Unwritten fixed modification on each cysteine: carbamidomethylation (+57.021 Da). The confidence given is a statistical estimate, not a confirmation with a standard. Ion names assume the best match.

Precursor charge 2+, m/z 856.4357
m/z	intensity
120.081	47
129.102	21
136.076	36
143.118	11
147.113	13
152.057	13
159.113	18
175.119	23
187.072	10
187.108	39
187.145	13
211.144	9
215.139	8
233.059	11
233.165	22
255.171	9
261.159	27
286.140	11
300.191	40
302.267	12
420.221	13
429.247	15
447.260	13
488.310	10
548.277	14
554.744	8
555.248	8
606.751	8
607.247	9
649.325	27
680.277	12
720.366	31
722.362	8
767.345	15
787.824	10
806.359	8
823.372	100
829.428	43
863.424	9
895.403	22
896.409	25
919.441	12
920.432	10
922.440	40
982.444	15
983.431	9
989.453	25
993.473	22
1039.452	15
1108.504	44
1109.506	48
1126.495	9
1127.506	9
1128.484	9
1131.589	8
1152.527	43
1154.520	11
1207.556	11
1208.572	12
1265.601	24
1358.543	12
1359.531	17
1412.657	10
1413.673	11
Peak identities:
- y1, 147.113
- y4, 488.310
- y7, 829.428
- y8, 989.453
- y9, 1152.527
- y10, 1265.601
- y11, 1412.657
- b2, 187.108
- b3, 300.191
- b4, 447.260
- y1-H2O, 129.102
- b4-H2O, 429.247
- a2, 159.113
- immonium F, 120.081
- immonium Y, 136.076
- y11 isotope, 1413.673
Peptide candidates:
  SVLFLYCPEDVLEK | 0.99
Modifications: only the fixed ones; Molecular formula: C79H122N16O24S; Calculated monoisotopic mass: 1710.8539 Da; Share of listed intensity explained: 33%; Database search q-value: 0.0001; Measured neutral mass: 1710.857 Da

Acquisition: Organism(s): Ectocarpus siliculosus. Sample details: strain: Ec32; material: histones from isolated nuclei; extract: acid-extracted histones, SDS-PAGE gel band, protease digest. Digestion enzyme: trypsin. Fragmentation: HCD; instrument: Q Exactive HF-X.